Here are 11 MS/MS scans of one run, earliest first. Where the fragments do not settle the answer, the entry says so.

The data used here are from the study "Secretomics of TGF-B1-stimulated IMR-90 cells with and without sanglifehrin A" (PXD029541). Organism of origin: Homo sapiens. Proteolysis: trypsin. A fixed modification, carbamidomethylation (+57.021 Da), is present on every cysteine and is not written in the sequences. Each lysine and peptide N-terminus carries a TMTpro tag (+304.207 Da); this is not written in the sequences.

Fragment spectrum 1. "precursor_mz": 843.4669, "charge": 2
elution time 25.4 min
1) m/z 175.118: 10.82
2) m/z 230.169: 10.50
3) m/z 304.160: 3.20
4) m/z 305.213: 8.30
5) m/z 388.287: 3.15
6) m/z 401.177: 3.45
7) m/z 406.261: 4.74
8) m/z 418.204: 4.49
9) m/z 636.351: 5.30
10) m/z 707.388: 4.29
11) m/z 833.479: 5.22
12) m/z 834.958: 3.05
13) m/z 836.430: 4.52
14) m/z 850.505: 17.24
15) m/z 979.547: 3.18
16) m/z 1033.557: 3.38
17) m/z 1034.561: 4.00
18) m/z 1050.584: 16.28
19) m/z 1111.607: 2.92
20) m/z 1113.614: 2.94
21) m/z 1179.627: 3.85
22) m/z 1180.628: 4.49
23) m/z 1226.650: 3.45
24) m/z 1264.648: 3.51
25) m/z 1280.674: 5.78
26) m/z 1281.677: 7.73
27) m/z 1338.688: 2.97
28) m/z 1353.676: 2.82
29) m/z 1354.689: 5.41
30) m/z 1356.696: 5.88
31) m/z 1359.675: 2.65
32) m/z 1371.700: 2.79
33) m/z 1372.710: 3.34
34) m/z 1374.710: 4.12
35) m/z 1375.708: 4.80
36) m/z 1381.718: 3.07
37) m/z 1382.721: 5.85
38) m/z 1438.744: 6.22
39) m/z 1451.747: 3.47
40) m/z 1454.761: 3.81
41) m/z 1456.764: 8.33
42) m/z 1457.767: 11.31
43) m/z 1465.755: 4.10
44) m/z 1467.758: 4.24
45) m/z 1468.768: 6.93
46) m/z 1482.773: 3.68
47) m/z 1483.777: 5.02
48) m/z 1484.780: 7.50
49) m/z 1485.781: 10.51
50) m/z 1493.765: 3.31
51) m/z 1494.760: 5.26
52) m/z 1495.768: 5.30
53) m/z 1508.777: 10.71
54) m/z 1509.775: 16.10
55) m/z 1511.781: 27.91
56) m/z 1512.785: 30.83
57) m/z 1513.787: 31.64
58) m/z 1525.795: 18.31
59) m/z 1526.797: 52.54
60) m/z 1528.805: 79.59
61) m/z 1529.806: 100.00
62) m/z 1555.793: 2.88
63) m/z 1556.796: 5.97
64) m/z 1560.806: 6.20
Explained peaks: y1 = 175.12 | y2 = 304.16 | cleaved tag = 305.21 | y3-NH3 = 401.18 | b1 = 406.26 | y3 = 418.20 | b3 = 636.35 | b4 = 707.39 | y4-NH3 = 833.48 | p-NH3^2+ = 834.96 | b5 = 836.43 | y4 = 850.51 | y5 = 979.55 | y6-NH3 = 1033.56 | y6-NH3 isotope = 1034.56 | y6 = 1050.58 | y7 = 1179.63 | y7 isotope = 1180.63 | y8 = 1280.67 | y8 isotope = 1281.68
Potential peptides: {"TTEAEKNER": "highly likely, 90%"}
Formula: C58[13C]14H122N16[15N]4O25; Mass error: -2.9 ppm

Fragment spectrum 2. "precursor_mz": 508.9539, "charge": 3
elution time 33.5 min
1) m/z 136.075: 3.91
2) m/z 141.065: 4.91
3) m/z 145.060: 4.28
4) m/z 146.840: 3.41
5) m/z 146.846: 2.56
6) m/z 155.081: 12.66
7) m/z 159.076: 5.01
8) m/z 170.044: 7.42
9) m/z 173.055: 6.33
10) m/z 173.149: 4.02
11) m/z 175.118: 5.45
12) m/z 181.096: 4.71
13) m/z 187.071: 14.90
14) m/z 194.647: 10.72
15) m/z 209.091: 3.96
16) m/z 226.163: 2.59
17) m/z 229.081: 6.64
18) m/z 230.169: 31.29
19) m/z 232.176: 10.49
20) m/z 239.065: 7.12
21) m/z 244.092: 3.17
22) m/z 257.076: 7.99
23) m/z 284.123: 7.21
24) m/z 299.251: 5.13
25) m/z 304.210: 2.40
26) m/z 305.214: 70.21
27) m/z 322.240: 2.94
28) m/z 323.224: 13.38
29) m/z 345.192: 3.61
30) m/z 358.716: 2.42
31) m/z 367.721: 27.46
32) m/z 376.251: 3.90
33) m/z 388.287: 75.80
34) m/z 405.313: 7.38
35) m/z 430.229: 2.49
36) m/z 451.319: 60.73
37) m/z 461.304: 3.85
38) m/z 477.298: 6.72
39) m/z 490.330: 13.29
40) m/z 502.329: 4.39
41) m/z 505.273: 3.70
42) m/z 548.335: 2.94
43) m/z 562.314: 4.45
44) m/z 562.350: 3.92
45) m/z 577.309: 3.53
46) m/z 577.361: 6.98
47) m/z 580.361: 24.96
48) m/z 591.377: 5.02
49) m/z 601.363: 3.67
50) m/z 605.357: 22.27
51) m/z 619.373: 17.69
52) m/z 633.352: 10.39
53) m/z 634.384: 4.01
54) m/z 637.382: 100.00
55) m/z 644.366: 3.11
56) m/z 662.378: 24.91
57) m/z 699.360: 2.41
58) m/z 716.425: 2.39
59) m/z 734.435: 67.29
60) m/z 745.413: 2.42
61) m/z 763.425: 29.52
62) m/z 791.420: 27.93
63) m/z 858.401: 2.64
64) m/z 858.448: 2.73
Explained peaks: y1^2+ = 226.16 | internal PGE = 284.12 | cleaved tag = 305.21 | y4-H2O^2+ = 358.72 | y4^2+ = 367.72 | y1 = 451.32 | y2-H2O = 562.35 | y2 = 580.36 | y3-H2O = 619.37 | y3 = 637.38 | y4-H2O = 716.43 | y4 = 734.44 | a5 = 763.43 | b5 = 791.42
Potential peptides: {"DNGVTPGEK": "about even, 50%"}

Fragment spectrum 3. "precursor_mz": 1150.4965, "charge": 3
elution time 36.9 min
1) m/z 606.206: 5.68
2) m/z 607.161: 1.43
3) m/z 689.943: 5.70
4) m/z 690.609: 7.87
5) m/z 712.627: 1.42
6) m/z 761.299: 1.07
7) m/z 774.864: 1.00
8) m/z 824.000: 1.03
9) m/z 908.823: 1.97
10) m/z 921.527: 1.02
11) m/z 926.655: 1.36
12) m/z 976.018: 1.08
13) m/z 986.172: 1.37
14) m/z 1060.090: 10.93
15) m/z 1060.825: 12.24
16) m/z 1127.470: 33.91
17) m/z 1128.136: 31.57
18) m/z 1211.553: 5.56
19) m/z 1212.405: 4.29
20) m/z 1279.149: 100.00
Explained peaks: none made
Potential peptides: unassigned

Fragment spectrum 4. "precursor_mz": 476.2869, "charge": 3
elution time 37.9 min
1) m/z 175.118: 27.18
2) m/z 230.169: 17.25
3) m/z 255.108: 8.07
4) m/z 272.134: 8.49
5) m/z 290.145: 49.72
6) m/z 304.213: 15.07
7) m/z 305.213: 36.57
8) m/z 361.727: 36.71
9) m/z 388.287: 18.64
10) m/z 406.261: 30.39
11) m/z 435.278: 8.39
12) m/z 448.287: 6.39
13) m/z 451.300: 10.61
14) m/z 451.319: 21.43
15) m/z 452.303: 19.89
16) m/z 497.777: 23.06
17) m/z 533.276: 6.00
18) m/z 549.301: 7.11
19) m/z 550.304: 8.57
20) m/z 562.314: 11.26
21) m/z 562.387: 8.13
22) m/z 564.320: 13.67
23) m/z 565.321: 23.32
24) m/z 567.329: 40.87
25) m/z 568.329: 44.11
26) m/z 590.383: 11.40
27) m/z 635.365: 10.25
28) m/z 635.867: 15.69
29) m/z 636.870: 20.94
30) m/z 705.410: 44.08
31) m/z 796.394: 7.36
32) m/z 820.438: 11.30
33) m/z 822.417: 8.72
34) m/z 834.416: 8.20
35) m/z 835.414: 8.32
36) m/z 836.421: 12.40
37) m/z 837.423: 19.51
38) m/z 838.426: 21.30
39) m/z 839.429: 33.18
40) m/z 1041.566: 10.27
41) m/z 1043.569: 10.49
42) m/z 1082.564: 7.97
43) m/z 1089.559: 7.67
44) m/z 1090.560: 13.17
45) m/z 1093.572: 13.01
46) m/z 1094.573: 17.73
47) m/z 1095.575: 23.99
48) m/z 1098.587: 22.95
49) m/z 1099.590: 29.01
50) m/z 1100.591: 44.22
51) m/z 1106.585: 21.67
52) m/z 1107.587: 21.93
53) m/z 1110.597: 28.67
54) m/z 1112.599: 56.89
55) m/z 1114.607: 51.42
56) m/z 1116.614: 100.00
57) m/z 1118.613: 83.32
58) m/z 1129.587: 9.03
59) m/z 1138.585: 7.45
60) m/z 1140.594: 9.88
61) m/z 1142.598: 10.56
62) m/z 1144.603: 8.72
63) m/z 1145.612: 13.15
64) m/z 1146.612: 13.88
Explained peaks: y2^2+ = 304.21 | cleaved tag = 305.21 | y3^2+ = 361.73 | b1 = 406.26 | y1 = 451.32 | a3 = 562.39 | b3 = 590.38 | b4 = 705.41 | b5 = 820.44
Potential peptides: {"TALDDRK": "highly likely, 90%"}
Formula: C49[13C]14H109N13[15N]4O19; Mass error: -3.4 ppm

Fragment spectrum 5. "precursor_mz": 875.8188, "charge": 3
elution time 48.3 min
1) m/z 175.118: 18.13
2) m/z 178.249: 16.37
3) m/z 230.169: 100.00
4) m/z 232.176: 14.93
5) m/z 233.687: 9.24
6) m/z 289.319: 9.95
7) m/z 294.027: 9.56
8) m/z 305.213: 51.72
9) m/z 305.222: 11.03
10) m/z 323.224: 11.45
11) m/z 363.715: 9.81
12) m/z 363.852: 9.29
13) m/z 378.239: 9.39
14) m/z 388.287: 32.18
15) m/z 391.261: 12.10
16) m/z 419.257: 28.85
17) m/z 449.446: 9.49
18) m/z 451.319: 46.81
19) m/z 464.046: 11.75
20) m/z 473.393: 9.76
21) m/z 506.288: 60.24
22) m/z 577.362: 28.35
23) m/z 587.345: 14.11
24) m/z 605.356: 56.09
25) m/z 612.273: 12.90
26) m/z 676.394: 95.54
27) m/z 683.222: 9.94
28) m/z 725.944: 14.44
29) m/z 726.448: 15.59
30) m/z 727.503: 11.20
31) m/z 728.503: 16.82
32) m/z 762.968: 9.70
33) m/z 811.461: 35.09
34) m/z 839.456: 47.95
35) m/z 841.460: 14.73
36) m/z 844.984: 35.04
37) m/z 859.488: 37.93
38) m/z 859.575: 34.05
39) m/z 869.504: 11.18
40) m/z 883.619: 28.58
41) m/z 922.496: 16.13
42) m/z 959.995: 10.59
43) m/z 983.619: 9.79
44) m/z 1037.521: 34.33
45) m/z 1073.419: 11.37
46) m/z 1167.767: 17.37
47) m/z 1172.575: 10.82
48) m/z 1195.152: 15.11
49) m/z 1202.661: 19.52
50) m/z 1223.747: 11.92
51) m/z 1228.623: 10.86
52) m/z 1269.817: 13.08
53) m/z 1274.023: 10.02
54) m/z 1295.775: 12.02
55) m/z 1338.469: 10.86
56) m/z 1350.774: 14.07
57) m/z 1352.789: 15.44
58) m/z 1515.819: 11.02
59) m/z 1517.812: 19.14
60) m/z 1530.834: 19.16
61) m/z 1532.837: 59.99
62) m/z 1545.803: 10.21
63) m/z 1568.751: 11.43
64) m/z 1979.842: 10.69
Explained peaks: cleaved tag = 305.21 | a1 = 391.26 | b1 = 419.26 | y1 = 451.32 | b2 = 506.29 | a3 = 577.36 | b3-H2O = 587.35 | b3 = 605.36 | b4 = 676.39 | y8^2+ = 762.97 | a5 = 811.46 | b5 = 839.46 | y2 = 883.62 | b6-CH4SO = 922.50 | b7-CH4SO = 1037.52 | y5 = 1167.77
Potential peptides: {"NSVAYM[+15.9949]DQQTGNLKK": "almost certain, 99%"}
Formula: C95[13C]21H192N24[15N]6O35S; Mass error: -2.6 ppm

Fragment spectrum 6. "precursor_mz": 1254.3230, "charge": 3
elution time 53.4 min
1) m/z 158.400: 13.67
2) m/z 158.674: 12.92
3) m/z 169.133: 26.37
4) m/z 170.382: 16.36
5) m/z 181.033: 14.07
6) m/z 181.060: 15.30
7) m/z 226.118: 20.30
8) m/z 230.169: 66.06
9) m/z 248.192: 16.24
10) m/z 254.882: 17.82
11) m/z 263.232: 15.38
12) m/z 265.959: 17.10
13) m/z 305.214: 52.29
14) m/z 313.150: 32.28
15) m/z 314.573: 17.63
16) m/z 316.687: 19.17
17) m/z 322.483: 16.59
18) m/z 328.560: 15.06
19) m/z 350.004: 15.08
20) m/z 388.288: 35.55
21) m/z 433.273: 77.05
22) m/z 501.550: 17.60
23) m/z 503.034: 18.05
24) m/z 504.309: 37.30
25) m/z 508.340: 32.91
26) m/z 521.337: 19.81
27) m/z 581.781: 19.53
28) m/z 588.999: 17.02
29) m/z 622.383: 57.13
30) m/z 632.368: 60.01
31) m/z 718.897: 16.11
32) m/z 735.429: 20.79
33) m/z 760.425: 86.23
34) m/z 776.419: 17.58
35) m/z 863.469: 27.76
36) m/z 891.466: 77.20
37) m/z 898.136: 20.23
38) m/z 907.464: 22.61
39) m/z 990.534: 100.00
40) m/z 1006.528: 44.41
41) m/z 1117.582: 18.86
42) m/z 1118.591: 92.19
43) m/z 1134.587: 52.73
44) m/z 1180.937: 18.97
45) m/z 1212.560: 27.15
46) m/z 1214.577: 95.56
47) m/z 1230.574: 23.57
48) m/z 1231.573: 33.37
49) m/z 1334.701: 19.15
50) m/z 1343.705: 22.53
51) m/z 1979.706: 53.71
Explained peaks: internal QP = 226.12 | cleaved tag = 305.21 | internal PQS = 313.15 | b1 = 433.27 | b2 = 504.31 | y2 = 508.34 | y3 = 622.38 | b3 = 632.37 | internal SQSK = 735.43 | b4 = 760.43 | a5 = 863.47 | b5 = 891.47 | b6 = 990.53 | y15^2+ = 1117.58 | b7 = 1118.59 | y8-H2O = 1212.56 | y8 = 1230.57 | y8 isotope = 1231.57 | b9 = 1343.71
Potential peptides: {"QAQQMVQPQSPVAVSQSKP[+15.9949]GCYDNGK": "more likely than not, 70%", "QAQQM[+15.9949]VQPQSPVAVSQSKPGCYDNGK": "less likely, 15%"}
Same sequence; the site is what is uncertain.

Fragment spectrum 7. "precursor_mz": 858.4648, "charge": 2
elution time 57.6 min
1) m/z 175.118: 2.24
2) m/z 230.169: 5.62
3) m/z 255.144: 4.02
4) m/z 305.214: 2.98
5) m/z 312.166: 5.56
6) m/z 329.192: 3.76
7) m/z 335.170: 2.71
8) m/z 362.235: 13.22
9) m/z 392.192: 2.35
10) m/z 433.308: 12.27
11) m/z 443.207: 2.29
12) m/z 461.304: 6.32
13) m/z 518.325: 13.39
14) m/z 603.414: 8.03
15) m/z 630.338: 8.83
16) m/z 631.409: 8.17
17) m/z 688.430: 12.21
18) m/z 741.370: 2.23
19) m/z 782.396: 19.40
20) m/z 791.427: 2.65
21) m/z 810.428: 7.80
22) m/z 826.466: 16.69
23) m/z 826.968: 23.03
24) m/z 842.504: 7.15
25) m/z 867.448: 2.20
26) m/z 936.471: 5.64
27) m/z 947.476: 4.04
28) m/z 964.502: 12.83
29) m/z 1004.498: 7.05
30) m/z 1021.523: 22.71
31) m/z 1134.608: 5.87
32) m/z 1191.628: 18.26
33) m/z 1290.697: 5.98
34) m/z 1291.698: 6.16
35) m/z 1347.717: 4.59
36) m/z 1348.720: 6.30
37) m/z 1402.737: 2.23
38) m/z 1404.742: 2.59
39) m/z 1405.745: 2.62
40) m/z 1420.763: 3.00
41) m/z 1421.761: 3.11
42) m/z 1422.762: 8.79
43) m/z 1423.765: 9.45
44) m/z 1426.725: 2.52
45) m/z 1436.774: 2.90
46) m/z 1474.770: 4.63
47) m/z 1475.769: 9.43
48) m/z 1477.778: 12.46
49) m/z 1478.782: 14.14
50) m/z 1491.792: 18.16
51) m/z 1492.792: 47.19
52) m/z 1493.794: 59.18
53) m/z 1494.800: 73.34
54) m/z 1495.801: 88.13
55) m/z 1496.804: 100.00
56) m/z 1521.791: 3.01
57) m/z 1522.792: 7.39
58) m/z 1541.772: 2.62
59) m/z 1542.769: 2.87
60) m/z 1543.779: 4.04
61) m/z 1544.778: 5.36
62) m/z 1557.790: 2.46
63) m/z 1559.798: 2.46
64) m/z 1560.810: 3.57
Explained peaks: y1 = 175.12 | y2-NH3 = 255.14 | cleaved tag = 305.21 | y3-NH3 = 312.17 | y3 = 329.19 | b1 = 362.24 | a2 = 433.31 | y4-NH3 = 443.21 | b2 = 461.30 | b3 = 518.33 | a4 = 603.41 | y6 = 630.34 | b4 = 631.41 | b5 = 688.43 | y8-CH4SO = 810.43 | p-CH4SO^2+ = 826.47 | p-CH4SO^2+ isotope = 826.97 | b7 = 842.50 | y9-CH4SO = 867.45 | y10-CH4SO = 964.50 | y11-CH4SO = 1021.52 | y12-CH4SO = 1134.61 | y13-CH4SO = 1191.63 | y14-CH4SO = 1290.70 | y14-CH4SO isotope = 1291.70
Potential peptides: {"GVGLGPGPM[+15.9949]GLMGPR": "highly likely, 90%"}
Formula: C68[13C]7H127N19[15N]2O20S2; Mass error: -1.9 ppm

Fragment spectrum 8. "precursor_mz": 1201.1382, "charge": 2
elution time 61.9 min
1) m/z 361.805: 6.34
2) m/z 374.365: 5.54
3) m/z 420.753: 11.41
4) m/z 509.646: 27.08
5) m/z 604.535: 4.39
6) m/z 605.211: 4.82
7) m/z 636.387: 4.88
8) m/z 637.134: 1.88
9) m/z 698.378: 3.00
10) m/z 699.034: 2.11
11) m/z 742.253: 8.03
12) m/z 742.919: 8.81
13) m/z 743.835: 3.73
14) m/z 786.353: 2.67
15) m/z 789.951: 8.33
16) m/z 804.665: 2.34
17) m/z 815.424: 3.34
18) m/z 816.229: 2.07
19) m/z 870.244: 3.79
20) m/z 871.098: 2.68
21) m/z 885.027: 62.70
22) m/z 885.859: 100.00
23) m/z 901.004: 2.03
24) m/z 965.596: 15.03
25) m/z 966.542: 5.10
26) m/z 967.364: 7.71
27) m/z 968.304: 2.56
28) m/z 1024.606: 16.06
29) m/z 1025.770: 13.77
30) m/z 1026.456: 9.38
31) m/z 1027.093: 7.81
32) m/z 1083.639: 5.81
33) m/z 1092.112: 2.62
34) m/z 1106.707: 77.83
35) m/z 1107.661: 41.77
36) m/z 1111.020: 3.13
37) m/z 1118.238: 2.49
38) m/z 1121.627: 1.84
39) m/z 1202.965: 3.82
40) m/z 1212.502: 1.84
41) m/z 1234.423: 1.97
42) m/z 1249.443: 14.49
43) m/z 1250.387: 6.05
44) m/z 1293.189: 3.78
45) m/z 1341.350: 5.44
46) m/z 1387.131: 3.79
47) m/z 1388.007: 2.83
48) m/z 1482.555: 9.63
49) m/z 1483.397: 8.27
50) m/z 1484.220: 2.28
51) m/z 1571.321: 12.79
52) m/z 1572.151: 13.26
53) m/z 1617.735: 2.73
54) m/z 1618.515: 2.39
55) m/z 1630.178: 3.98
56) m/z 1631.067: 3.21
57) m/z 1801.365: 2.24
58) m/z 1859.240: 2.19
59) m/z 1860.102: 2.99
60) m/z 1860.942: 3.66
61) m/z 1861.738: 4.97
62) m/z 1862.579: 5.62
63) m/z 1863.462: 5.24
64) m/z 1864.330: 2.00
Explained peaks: none made
Potential peptides: no confident match

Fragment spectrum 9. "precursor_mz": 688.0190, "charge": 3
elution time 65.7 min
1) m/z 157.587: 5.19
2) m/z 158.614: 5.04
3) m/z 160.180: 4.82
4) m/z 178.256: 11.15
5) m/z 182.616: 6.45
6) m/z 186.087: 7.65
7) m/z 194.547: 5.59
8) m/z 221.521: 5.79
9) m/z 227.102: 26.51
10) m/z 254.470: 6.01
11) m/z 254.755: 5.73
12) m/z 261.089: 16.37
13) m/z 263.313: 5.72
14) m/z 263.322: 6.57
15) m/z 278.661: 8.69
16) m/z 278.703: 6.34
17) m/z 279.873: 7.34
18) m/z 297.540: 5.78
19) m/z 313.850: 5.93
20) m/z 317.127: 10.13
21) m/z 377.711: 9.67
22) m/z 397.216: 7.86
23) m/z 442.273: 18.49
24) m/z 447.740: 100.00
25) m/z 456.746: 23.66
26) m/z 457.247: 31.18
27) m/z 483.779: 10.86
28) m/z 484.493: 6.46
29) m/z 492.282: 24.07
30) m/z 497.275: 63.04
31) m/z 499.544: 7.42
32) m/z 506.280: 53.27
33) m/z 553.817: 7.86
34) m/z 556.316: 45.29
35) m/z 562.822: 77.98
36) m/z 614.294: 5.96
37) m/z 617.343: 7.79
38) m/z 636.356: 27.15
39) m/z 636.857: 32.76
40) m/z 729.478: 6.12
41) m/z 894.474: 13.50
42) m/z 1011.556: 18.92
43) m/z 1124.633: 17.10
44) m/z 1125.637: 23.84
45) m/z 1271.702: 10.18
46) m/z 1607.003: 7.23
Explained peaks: internal GQ = 186.09 | y2-H2O = 227.10 | internal ME = 261.09 | b2^2+ = 278.66 | internal MGQ = 317.13 | b4^2+ = 377.71 | b5-H2O^2+ = 397.22 | b1 = 442.27 | b6-H2O^2+ = 447.74 | b6^2+ = 456.75 | b7-H2O^2+ = 497.28 | b7^2+ = 506.28 | b8-H2O^2+ = 553.82 | b2 = 556.32 | b8^2+ = 562.82 | b9^2+ = 636.36 | b9^2+ isotope = 636.86 | b6-H2O = 894.47 | b7 = 1011.56 | b8 = 1124.63 | b8 isotope = 1125.64 | b9 = 1271.70
Potential peptides: {"HNPTGTVLFMGQVMEP": "highly likely, 90%"}
Formula: C85[13C]7H145N21[15N]2O26S2; Mass error: +0.2 ppm

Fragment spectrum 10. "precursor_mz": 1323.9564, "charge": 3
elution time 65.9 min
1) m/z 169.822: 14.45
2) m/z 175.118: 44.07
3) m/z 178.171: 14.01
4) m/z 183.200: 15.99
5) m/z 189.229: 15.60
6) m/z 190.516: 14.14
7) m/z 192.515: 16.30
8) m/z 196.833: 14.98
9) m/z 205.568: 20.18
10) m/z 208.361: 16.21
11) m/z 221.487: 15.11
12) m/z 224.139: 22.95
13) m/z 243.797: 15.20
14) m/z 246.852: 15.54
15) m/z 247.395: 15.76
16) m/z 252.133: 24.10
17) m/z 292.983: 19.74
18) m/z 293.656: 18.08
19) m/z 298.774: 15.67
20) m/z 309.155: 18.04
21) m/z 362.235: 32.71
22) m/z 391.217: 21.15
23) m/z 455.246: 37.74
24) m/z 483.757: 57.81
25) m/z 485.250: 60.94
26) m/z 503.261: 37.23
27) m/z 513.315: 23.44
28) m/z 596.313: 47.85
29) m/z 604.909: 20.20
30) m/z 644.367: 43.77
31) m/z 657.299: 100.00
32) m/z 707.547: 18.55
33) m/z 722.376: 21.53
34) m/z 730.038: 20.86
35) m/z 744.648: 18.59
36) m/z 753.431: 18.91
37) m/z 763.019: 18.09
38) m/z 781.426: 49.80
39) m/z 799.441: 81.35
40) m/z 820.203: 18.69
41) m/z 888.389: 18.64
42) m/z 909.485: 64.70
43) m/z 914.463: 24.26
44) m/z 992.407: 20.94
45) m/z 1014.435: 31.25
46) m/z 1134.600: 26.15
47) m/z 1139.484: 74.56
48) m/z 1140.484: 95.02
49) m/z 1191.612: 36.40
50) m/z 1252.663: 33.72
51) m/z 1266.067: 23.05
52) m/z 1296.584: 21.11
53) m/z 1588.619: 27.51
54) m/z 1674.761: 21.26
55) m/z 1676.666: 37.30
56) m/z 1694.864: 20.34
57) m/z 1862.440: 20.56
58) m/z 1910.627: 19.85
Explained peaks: y1 = 175.12 | internal GPP = 252.13 | internal GPPG = 309.16 | b1 = 362.24 | b5^2+ = 391.22 | b6^2+ = 455.25 | b7^2+ = 483.76 | y3 = 485.25 | internal PPGPPG = 503.26 | b10^2+ = 596.31 | b4 = 644.37 | y5 = 657.30 | a5 = 753.43 | b5 = 781.43 | b6 = 909.49 | y8 = 992.41 | b9 = 1134.60 | y9 = 1139.48 | y9 isotope = 1140.48 | b10 = 1191.61 | y14 = 1588.62
Potential peptides: {"GPQGHQGPAGPPGPPGPPGPPGVSGGGYDFGYDGDFYR": "highly likely, 90%"}
Formula: C174[13C]7H250N46[15N]2O54; Mass error: +0.2 ppm

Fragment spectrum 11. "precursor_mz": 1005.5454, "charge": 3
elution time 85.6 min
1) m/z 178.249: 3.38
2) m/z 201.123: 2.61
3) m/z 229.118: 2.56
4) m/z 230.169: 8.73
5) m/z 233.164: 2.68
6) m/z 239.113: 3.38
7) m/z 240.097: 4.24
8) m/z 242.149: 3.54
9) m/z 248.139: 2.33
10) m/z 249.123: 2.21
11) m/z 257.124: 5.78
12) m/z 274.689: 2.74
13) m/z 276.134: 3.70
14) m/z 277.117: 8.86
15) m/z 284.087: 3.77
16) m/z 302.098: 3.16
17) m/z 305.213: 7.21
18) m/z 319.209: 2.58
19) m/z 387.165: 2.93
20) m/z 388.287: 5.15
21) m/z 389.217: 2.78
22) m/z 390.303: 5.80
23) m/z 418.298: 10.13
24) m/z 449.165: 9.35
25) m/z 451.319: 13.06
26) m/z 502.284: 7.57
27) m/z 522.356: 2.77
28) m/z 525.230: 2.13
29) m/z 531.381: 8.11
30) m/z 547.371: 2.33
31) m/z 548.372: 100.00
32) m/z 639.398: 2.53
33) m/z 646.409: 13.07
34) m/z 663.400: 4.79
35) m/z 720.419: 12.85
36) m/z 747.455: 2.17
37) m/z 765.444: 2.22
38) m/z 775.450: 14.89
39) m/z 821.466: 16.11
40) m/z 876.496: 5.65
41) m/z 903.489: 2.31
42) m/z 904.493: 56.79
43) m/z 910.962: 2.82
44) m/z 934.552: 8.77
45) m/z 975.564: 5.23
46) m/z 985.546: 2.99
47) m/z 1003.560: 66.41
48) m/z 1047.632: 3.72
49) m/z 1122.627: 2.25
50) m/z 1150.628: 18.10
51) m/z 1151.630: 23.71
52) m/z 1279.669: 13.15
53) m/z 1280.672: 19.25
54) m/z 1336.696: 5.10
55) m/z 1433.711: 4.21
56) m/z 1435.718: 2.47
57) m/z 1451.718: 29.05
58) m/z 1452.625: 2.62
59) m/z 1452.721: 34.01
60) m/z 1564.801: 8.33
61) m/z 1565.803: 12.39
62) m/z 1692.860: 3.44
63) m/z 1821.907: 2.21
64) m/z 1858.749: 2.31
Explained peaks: internal LD-CO = 201.12 | internal LD = 229.12 | internal IQ = 242.15 | internal QF-CO = 248.14 | internal FE-CO = 249.12 | internal QQ = 257.12 | y2^2+ = 274.69 | internal QF = 276.13 | internal FE = 277.12 | internal EGD-H2O = 284.09 | internal EGD = 302.10 | cleaved tag = 305.21 | internal QFL = 389.22 | a1 = 390.30 | b1 = 418.30 | internal FEGD = 449.17 | y1 = 451.32 | b2 = 531.38 | y2 = 548.37 | b3 = 646.41 | y3 = 663.40 | y4 = 720.42 | a4 = 747.46 | b4 = 775.45 | y5 = 821.47 | a5 = 876.50 | b5 = 904.49 | y6 = 934.55 | a6 = 975.56 | b6-H2O = 985.55 | b6 = 1003.56 | y7 = 1047.63 | a7 = 1122.63 | b7 = 1150.63 | b7 isotope = 1151.63 | b8 = 1279.67 | b8 isotope = 1280.67 | b9 = 1336.70 | b10-H2O = 1433.71 | b10 = 1451.72 | b10 isotope = 1452.72 | b11 = 1564.80 | b11 isotope = 1565.80 | b12 = 1692.86
Potential peptides: {"ILDEEVFEGDIQQFLITGDPK": "almost certain, 99%"}
Formula: C125[13C]14H218N26[15N]4O43; Mass error: -0.0 ppm